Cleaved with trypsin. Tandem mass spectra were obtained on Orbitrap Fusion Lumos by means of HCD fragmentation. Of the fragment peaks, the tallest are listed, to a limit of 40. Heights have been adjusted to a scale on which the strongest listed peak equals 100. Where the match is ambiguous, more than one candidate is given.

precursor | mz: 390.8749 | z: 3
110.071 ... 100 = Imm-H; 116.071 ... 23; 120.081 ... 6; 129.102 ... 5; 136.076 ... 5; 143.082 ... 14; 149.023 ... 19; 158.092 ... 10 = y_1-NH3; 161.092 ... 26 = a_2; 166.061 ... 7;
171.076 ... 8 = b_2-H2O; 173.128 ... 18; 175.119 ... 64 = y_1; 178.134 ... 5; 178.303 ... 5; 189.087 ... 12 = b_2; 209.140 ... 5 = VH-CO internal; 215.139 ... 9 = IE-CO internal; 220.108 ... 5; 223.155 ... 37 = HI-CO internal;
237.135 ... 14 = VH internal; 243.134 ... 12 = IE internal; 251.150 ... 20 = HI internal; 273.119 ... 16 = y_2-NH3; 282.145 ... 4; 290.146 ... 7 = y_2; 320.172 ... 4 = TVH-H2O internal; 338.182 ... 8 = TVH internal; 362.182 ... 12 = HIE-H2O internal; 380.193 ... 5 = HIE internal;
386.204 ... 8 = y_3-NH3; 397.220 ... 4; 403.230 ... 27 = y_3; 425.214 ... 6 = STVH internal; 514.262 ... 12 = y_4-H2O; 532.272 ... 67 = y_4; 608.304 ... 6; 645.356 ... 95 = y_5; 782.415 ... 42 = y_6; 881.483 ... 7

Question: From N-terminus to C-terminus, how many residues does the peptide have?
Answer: The peptide is 10 residues long.

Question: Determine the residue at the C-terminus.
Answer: Arginine, i.e. R.

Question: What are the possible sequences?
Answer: TSTVHIELDR
Conf.: high

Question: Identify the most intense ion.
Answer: The ion at m/z 110.071 is Imm-H, corresponding to the immonium ion of histidine.